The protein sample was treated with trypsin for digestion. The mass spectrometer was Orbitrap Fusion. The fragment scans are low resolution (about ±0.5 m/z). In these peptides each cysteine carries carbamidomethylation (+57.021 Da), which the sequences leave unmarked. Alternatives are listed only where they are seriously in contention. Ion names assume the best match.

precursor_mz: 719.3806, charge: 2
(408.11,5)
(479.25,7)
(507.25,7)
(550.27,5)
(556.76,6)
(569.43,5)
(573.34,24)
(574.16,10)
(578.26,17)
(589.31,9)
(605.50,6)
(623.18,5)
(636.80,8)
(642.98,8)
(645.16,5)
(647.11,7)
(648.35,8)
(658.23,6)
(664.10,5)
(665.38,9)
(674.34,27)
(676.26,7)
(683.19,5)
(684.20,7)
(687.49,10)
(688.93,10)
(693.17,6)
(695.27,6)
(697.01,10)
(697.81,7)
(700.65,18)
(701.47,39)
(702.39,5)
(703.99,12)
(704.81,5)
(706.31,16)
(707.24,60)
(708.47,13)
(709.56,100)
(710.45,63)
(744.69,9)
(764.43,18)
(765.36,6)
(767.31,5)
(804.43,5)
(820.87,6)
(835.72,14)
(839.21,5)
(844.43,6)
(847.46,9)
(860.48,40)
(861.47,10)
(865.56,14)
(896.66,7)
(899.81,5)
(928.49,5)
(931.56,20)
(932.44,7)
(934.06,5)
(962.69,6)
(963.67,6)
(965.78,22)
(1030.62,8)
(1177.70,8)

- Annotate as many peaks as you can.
  860.48 -> y7, 674.34 -> y6, 573.34 -> y5, 931.56 -> y8, 764.43 -> b6, 578.26 -> b5, 865.56 -> b7, 574.16 -> y5 iso1, 861.47 -> y7 iso1, 589.31 -> y10²⁺, 847.46 -> b7-H2O, 1030.62 -> y9, 1177.70 -> y10, 479.25 -> a4, 932.44 -> y8 iso1, 507.25 -> b4, 962.69 -> b8, 765.36 -> b6 iso1

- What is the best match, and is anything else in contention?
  {"IFFVAWTPDVSR": "near certain, 99%"}

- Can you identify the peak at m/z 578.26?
  The peak at m/z 578.26 comes from b5, that is, the first 5 residues (IFFVA), charge 1+.